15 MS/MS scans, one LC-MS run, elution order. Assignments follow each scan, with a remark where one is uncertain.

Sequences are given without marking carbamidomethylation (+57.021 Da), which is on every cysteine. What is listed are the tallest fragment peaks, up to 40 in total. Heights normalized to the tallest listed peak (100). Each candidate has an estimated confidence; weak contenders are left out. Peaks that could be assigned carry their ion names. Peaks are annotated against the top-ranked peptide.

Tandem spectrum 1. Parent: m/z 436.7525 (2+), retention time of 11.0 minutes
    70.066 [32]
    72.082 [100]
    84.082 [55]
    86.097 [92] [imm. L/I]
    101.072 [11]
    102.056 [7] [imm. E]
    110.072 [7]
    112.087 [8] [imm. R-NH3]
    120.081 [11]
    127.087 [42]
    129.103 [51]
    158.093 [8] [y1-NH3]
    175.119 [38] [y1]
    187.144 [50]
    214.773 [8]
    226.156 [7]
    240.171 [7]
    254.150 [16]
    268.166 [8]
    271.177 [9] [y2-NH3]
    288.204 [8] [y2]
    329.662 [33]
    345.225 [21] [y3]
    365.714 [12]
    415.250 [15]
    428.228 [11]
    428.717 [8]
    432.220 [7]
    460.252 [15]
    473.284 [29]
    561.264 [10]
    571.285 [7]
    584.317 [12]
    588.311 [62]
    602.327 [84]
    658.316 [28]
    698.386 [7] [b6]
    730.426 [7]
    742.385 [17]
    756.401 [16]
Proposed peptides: {"RELEGLR": 0.35}

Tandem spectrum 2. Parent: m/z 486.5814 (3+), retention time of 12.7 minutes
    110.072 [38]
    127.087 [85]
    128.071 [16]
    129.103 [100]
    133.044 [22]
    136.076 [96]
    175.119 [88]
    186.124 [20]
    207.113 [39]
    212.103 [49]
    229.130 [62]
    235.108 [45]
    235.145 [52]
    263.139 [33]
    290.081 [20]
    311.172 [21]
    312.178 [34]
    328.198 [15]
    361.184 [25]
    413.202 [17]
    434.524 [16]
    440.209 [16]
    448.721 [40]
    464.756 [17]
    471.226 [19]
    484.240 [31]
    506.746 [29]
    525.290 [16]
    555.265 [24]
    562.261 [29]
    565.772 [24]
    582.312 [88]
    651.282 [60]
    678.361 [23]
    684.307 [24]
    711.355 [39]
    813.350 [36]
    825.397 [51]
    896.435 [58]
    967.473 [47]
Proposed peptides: unidentified

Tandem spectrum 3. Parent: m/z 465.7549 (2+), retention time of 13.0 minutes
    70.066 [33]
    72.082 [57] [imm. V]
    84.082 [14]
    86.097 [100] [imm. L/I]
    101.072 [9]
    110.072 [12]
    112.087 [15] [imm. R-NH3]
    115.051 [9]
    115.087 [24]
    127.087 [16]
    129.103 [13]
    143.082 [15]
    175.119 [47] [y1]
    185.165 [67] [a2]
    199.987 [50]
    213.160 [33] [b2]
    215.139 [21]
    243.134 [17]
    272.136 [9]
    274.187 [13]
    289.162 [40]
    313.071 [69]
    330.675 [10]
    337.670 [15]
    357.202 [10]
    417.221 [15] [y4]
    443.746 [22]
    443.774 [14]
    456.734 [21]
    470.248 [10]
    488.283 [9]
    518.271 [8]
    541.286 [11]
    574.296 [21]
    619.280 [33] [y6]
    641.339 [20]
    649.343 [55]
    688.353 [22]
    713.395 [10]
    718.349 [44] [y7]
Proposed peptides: {"VLVSDNAGR": 0.70}

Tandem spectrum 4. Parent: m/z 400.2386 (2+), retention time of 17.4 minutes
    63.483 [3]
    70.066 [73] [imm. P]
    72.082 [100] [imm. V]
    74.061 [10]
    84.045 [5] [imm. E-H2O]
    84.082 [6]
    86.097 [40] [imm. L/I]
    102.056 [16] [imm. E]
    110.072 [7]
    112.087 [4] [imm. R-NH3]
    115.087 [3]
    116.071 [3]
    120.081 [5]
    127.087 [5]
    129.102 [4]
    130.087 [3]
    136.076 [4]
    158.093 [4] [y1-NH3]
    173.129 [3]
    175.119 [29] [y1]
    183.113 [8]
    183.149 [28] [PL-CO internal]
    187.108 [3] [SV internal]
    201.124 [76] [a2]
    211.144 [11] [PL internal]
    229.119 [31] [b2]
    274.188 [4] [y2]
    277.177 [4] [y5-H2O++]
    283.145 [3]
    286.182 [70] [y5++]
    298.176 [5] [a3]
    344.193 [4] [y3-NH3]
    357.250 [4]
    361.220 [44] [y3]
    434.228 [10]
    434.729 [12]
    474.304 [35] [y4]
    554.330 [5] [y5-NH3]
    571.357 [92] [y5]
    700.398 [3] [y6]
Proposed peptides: {"VEPLSVR": 0.95}

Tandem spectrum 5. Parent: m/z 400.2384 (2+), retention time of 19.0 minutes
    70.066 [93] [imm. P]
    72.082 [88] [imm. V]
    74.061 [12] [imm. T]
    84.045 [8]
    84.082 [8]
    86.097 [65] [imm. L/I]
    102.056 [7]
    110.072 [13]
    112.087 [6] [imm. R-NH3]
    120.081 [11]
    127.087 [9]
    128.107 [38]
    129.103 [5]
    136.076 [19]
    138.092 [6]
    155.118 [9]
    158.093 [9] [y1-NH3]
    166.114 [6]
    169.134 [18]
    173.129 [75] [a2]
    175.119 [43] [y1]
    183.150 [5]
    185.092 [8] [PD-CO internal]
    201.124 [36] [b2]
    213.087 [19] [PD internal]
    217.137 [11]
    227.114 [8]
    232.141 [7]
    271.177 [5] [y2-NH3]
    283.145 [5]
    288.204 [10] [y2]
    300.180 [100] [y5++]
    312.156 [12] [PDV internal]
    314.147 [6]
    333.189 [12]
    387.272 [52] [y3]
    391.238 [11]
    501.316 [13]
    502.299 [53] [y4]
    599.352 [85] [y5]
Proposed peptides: {"VTPDVLR": 0.85}

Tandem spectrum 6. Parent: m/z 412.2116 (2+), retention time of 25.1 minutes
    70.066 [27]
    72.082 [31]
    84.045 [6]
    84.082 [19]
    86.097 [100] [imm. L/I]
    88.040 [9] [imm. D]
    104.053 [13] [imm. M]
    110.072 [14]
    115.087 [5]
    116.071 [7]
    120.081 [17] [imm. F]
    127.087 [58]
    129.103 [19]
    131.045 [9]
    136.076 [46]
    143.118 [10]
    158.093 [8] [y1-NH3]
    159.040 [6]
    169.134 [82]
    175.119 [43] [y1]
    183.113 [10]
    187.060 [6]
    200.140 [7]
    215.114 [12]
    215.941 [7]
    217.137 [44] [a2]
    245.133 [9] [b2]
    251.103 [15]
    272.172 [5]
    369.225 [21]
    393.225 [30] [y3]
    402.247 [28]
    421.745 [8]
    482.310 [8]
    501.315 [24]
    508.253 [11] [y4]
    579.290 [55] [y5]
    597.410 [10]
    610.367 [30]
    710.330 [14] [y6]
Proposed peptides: {"LMADAFR": 0.90}

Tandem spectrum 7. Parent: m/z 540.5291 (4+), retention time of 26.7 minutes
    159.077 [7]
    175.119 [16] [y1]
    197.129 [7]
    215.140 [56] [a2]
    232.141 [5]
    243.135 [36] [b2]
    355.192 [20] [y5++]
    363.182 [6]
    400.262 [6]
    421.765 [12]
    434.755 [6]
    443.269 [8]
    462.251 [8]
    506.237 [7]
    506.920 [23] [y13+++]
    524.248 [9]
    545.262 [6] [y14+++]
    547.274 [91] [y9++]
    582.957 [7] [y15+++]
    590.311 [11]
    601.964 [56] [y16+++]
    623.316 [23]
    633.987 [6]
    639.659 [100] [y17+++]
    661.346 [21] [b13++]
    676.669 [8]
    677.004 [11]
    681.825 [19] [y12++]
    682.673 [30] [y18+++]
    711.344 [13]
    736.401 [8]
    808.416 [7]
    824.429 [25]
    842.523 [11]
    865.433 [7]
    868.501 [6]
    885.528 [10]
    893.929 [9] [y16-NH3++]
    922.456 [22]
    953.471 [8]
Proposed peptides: {"LELGLDRPGDGPTENRYTR": 0.98}
Another precursor seems to contribute: SAGGFAQVMGR, charge 2, m/z 540.77; its peaks: 159.08: b2; 232.14: y2; 363.18: y3; 462.25: y4; 590.31: y5; 808.42: y7; 865.43: y8; 922.46: y9

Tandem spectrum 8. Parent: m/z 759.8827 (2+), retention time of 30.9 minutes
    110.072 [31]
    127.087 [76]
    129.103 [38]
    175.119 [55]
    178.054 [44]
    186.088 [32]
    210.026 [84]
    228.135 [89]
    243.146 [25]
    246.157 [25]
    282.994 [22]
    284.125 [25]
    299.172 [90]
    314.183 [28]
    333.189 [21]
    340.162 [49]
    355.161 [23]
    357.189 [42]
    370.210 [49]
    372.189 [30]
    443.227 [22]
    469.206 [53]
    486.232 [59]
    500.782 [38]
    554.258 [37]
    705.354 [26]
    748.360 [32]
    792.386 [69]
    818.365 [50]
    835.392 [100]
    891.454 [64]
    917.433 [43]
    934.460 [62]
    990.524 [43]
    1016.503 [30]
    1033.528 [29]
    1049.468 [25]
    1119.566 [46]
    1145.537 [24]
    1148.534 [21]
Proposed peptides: unknown

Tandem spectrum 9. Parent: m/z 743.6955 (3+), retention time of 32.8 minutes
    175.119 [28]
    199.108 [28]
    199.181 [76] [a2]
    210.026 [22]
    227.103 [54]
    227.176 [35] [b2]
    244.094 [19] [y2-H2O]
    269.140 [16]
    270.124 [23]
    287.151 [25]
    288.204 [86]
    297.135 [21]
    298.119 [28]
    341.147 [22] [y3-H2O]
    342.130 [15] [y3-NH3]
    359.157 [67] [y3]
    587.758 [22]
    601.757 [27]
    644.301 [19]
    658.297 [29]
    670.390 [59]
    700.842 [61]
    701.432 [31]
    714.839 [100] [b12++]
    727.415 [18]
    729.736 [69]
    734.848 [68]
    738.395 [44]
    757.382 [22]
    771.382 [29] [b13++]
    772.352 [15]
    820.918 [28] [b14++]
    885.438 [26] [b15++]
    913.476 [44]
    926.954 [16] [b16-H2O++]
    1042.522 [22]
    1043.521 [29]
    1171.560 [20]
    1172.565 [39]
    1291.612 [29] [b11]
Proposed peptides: {"LLAEGCTRFENHIVETPEN": 0.90}

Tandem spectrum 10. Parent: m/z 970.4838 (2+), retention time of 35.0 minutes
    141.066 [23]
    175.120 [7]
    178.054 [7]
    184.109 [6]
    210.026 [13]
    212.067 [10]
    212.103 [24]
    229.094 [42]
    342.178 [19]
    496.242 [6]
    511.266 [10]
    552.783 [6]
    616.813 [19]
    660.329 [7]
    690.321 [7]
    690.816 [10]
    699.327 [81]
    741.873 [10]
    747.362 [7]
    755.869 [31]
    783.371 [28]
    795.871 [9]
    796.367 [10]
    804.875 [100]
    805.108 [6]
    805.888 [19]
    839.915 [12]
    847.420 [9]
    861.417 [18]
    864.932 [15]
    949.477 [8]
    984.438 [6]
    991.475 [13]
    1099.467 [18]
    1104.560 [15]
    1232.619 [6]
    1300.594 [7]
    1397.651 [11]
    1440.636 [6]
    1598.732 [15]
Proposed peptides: none found

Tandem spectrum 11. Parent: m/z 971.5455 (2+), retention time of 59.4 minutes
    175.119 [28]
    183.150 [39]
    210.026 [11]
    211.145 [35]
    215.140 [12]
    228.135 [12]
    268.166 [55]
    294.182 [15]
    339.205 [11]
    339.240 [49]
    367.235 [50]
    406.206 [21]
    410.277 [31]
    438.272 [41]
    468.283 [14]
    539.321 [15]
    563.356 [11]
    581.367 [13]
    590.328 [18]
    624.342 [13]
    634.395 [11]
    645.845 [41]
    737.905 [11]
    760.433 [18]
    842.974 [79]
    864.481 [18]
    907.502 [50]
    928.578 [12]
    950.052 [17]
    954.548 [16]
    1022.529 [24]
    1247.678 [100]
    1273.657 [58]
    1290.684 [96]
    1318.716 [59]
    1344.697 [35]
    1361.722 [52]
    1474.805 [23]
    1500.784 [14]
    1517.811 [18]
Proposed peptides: no reliable match

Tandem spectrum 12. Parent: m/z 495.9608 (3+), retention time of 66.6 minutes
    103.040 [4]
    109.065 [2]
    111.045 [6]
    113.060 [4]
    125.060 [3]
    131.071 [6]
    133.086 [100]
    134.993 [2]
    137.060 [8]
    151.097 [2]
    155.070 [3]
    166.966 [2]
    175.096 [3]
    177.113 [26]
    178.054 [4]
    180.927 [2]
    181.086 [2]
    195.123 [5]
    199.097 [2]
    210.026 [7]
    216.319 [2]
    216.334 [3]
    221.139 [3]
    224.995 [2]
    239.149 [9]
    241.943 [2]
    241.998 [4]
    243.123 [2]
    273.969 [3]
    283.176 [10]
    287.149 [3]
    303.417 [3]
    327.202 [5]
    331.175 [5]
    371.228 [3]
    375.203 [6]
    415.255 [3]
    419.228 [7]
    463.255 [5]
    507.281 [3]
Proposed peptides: unidentified

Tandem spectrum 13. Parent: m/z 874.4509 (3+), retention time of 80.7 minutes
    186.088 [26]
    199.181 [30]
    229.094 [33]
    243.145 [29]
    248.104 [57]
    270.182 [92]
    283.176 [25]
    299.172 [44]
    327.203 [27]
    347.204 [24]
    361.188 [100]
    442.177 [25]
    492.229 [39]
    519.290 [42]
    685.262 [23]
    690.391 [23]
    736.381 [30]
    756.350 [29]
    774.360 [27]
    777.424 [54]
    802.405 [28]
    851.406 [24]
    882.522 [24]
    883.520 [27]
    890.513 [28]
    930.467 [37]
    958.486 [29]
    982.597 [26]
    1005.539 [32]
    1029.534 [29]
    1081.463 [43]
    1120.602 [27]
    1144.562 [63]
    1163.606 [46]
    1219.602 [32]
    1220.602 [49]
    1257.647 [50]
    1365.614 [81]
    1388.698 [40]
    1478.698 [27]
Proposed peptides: unknown

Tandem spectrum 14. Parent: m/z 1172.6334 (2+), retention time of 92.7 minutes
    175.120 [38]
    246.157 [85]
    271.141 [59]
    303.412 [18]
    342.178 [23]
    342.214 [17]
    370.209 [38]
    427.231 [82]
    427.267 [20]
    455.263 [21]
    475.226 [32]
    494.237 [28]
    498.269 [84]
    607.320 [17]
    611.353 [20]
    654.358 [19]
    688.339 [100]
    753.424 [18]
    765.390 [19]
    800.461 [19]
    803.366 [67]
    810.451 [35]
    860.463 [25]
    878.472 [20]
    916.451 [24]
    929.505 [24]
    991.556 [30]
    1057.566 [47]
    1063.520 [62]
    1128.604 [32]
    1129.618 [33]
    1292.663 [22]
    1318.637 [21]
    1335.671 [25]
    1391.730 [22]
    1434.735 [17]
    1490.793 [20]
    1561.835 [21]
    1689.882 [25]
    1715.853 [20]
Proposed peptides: not identified

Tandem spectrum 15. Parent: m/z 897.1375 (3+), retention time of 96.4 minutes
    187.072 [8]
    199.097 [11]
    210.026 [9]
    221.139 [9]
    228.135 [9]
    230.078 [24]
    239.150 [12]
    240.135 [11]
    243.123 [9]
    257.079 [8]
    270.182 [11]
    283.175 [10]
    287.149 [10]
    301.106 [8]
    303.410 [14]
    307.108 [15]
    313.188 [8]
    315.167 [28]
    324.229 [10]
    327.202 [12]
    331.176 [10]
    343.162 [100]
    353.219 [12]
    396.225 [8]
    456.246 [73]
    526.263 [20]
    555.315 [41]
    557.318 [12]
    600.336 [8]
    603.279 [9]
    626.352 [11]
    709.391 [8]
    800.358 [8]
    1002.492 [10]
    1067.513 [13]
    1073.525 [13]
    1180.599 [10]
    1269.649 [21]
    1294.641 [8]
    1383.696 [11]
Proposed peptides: no reliable match

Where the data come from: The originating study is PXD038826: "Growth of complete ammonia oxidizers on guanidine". Material from Candidatus Nitrospira inopinata was analysed. The proteins had been digested by trypsin. Fragment spectra were generated by HCD and measured on Q Exactive HF.